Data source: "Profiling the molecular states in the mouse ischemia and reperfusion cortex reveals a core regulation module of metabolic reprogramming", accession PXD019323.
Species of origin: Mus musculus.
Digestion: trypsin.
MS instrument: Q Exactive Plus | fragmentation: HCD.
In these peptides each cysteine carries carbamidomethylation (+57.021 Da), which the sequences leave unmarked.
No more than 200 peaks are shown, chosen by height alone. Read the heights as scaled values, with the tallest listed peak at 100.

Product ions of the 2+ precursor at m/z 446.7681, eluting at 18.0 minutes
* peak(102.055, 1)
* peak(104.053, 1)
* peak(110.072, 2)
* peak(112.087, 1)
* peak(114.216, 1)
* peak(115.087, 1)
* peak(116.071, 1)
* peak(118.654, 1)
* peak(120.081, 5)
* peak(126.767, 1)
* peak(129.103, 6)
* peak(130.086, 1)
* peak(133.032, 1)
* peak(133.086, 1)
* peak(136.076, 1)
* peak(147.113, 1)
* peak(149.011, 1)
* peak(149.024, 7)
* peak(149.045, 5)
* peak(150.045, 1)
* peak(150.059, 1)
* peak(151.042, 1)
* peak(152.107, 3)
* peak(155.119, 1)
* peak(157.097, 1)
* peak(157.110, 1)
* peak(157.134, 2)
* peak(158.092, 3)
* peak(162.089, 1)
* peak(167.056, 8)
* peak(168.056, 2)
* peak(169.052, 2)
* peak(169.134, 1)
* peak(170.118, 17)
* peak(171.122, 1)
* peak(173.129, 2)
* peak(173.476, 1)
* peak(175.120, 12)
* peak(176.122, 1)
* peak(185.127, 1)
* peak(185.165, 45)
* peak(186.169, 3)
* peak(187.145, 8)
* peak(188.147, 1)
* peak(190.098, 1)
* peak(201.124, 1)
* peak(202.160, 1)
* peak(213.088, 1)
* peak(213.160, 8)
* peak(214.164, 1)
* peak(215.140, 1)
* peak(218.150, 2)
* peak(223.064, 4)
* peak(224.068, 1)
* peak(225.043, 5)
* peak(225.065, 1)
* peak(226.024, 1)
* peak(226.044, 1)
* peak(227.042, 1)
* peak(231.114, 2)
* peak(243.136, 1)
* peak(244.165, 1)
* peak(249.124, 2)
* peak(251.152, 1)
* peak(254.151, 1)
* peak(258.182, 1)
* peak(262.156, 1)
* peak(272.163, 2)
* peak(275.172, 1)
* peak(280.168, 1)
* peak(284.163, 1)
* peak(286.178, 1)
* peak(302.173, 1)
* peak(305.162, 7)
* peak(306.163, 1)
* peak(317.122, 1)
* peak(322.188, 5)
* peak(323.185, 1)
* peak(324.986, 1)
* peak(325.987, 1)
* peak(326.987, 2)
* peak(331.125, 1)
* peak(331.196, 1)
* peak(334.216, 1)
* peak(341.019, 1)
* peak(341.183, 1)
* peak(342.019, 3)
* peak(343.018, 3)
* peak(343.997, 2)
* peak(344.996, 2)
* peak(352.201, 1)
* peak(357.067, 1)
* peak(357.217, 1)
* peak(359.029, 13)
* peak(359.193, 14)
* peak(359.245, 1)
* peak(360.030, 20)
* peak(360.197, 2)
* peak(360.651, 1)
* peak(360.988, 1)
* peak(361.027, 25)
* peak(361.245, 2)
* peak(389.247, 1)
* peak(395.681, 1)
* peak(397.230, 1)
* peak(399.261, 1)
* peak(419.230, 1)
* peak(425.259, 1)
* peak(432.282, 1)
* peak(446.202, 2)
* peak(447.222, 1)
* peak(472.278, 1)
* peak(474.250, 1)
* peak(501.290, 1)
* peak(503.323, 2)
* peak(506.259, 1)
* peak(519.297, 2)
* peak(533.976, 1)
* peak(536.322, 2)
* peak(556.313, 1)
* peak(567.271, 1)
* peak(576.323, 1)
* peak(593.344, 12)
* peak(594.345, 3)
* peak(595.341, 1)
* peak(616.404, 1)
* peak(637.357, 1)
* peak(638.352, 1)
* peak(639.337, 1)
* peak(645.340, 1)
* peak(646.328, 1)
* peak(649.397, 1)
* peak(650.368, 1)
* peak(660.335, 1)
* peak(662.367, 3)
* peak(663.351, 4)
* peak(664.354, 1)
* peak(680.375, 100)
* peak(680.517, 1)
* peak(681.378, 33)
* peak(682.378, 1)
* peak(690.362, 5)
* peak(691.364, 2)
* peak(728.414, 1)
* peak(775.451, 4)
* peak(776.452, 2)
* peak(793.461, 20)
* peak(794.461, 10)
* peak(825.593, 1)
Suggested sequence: VLSGK[+86.0368]FR
Match confidence: strong, 90%
Calculated mass: 891.5178 Da
Error: +4.3 ppm
Share of listed intensity explained: 59%
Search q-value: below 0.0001
Protein: Serine/threonine-protein kinase SIK3 (Sik3, Q6P4S6)
Position in protein: 275-281
Organism: Mus musculus
Observed mass: 891.522 Da
Ion assignments:
m/z 112.087: R-NH3 immonium
m/z 120.081: F immonium
m/z 157.110: y1-H2O
m/z 158.092: y1-NH3
m/z 173.129: LS-CO internal
m/z 175.120: y1
m/z 176.122: y1 isotope
m/z 185.165: a2
m/z 186.169: a2 isotope
m/z 201.124: LS internal
m/z 213.160: b2
m/z 214.164: b2 isotope
m/z 244.165: GK[+86.0368]-CO internal
m/z 272.163: GK[+86.0368] internal
m/z 286.178: b5(2+)
m/z 305.162: y2-NH3
m/z 306.163: y2-NH3 isotope
m/z 322.188: y2
m/z 341.183: SGK[+86.0368]-H2O internal
m/z 357.217: b4
m/z 359.193: SGK[+86.0368] internal
m/z 360.197: SGK[+86.0368] internal isotope
m/z 397.230: y6(2+)
m/z 419.230: GK[+86.0368]F internal
m/z 472.278: LSGK[+86.0368] internal
m/z 506.259: SGK[+86.0368]F internal
m/z 519.297: y3-NH3
m/z 536.322: y3
m/z 593.344: y4
m/z 594.345: y4 isotope
m/z 662.367: y5-H2O
m/z 663.351: y5-NH3
m/z 664.354: y5-NH3 isotope
m/z 680.375: y5
m/z 681.378: y5 isotope
m/z 682.378: y5 2nd isotope
m/z 775.451: y6-H2O
m/z 776.452: y6-H2O isotope
m/z 793.461: y6
m/z 794.461: y6 isotope